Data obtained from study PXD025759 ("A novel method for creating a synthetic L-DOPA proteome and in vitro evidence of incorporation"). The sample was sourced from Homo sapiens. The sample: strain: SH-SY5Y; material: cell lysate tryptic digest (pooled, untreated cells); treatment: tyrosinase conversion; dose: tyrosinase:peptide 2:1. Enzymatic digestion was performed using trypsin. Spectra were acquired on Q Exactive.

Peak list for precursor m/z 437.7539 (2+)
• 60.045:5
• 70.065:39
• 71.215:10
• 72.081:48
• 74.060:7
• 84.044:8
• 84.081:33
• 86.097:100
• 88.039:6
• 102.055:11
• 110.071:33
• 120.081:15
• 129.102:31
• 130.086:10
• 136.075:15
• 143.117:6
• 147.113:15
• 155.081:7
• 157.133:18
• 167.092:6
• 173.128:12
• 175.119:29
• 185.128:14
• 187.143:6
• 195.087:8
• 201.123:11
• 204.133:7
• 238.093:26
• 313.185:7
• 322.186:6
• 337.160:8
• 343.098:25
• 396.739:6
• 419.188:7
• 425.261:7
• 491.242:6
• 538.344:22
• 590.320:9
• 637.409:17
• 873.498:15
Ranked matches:
1) [+43.0058]-GHVLLHR [probable]
Modified residues: carbamylation on the N-terminus | Elemental formula: C38H63N15O9 | Mass error: -0.1 ppm | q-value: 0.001 | Source protein: N(G),N(G)-dimethylarginine dimethylaminohydrolase 1 (DDAH1, O94760) | Residues: 231-237 | Neutral mass: 873.493 Da
Identified fragments:
• 60.045:5 unassigned
• 70.065:39 unassigned
• 71.215:10 unassigned
• 72.081:48 imm. V
• 74.060:7 unassigned
• 84.044:8 unassigned
• 84.081:33 unassigned
• 86.097:100 imm. L/I
• 88.039:6 unassigned
• 102.055:11 unassigned
• 110.071:33 imm. H
• 120.081:15 unassigned
• 129.102:31 unassigned
• 130.086:10 unassigned
• 136.075:15 unassigned
• 143.117:6 unassigned
• 147.113:15 unassigned
• 155.081:7 unassigned
• 157.133:18 unassigned
• 167.092:6 unassigned
• 173.128:12 unassigned
• 175.119:29 y1
• 185.128:14 unassigned
• 187.143:6 unassigned
• 195.087:8 unassigned
• 201.123:11 unassigned
• 204.133:7 unassigned
• 238.093:26 b2
• 313.185:7 unassigned
• 322.186:6 unassigned
• 337.160:8 b3
• 343.098:25 unassigned
• 396.739:6 unassigned
• 419.188:7 unassigned
• 425.261:7 y3
• 491.242:6 unassigned
• 538.344:22 y4
• 590.320:9 unassigned
• 637.409:17 y5
• 873.498:15 unassigned